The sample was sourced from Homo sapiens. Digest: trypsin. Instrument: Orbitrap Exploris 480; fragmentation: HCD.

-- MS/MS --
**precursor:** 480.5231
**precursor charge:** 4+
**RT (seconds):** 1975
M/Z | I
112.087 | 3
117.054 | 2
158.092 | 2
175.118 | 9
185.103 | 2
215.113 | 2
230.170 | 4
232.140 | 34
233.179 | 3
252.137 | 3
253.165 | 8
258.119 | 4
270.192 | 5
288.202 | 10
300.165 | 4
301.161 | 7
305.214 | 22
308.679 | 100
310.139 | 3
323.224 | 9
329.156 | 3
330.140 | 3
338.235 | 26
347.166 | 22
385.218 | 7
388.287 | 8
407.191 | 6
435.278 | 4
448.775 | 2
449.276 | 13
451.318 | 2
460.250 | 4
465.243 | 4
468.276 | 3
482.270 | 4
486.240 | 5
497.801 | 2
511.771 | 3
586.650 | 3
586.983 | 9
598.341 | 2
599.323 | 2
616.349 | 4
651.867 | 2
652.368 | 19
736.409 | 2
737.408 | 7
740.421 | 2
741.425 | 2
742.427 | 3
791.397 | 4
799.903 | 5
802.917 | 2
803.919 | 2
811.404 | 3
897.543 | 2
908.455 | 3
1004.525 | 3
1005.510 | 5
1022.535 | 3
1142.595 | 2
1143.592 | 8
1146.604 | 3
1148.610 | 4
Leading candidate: (+304.21)-C(+57.02)K(+304.21)PPPDIRN(+0.98)GR
Confidence in the match: 0.99
Formula: C70[13C]14H141N21[15N]4O23S; Share of listed intensity explained: 66%; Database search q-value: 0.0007; Precursor neutral mass: 1918.063 Da; Order not shown by the fragments: P4-D6
Ion assignments: Imm-R-17 112.087 | y1-17 158.092 | y1 175.118 | y2-17 215.113 | y2 232.140 | y4^2 252.137 | IR internal 270.192 | y5-17^2 300.165 | tag ion 305.214 | y5^2 308.679 | PPD internal 310.139 | y3-18 329.156 | y3-17 330.140 | y3 347.166 | DIR internal 385.218 | PPPD internal 407.191 | b2^2 449.276 | b1 465.243 | PDIR internal 482.270 | y4-17 486.240 | b3^2 497.801 | y9^2 511.771 | y5-17 599.323 | y5 616.349 | b6^2 652.368 | y7-17 811.404 | b2 897.543 | y8-17 908.455 | y9-18 1004.525 | y9-17 1005.510 | y9 1022.535